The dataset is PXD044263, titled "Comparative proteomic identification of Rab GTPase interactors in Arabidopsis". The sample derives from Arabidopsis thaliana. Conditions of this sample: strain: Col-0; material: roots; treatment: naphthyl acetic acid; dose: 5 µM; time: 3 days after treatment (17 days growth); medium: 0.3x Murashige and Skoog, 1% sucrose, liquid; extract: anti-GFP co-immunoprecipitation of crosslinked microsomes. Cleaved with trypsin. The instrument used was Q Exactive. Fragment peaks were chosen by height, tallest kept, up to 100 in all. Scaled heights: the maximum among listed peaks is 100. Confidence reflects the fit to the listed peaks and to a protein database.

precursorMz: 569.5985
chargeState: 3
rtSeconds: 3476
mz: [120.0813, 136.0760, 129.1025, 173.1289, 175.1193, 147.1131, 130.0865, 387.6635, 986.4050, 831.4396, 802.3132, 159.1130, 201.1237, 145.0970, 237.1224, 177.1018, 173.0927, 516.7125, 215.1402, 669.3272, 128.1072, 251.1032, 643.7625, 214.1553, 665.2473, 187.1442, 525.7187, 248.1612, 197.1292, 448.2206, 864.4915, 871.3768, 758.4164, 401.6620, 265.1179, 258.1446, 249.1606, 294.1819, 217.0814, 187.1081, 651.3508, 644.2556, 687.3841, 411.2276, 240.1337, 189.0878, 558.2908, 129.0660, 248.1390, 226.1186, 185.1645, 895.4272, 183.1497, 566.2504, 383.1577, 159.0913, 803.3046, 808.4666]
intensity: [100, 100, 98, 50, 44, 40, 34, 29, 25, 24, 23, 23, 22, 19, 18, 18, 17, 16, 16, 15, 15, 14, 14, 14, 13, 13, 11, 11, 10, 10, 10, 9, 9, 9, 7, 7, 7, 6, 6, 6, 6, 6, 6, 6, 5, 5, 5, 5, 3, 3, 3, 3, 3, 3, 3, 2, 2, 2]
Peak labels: y1 +K = 147.1131; y2 +T = 248.1612; y3 +Y = 411.2276; y4 +F = 558.2908; y6 +TV = 758.4164; b5 = 665.2473; b6 +H = 802.3132; b6++ = 401.6620; b8++ +FT = 525.7187; y1-H2O = 129.1025; y1-NH3 = 130.0865; b8-H2O++ = 516.7125; b9-H2O++ = 566.2504; a2 = 251.1032; imm F = 120.0813; imm Y = 136.0760
First choice: DYDRDHFTVFYTK
Certainty: near certain
Modified residues: none
Calculated monoisotopic mass: 1705.7736 Da
Precursor error: +0.0 ppm
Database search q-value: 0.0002
Stretches of unproven order: D1-D5